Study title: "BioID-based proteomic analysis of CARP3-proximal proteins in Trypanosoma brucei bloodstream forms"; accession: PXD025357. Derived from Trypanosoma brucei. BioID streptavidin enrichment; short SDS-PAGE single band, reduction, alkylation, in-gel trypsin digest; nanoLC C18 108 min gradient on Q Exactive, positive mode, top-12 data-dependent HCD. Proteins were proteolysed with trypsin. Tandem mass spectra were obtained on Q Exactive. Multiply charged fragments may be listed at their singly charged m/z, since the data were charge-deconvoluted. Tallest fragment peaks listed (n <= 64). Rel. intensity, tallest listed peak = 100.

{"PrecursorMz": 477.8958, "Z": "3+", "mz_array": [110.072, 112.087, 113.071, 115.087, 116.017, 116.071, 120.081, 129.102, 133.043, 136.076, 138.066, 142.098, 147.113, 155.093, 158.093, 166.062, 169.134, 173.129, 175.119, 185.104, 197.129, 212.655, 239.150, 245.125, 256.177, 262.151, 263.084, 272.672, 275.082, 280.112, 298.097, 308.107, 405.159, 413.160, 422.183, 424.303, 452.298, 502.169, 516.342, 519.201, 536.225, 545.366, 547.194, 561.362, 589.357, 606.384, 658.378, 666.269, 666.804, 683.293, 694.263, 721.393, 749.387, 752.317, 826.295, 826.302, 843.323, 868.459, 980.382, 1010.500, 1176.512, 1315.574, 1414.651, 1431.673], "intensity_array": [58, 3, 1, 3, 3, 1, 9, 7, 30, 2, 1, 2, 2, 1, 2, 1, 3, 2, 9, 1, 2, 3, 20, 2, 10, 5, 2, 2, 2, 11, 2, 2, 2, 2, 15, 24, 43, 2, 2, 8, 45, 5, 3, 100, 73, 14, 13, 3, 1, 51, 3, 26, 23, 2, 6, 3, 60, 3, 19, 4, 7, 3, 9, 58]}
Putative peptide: VRPVHC(cam)FNC(cam)SR - 0.99
Modifications: carbamidomethylation on C6 and carbamidomethylation on C9
Monoisotopic mass: 1430.6660 Da
Cleavages seen: 9 of 10
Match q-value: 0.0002
Order not fixed by the main ion series: P3-V4
Peak identities:
561.36	a5
589.36	b5
843.32	y6
110.07	imm(H)
1431.67	parent
683.29	y5
536.23	y4
452.30	b4
133.04	imm(C(cam))
721.39	a6
424.30	a4
749.39	b6
239.15	b2-NH3
980.38	y7
422.18	y3
280.11	int(C(cam)F-CO)
256.18	b2
175.12	y1
120.08	b2-NH3 2+
519.20	y4-NH3
1176.51	y9
826.30	y6-NH3
262.15	y2
1010.50	b8
1315.57	y10-NH3
112.09	imm(R-NH3)
169.13	int(PV-CO)
666.27	y5-NH3
158.09	y1-NH3
405.16	y3-NH3
413.16	y6-H2O 2+
275.08	int(NC(cam))
197.13	int(PV)
308.11	int(C(cam)F)
298.10	int(HC(cam))
245.13	y2-NH3
666.80	y10 2+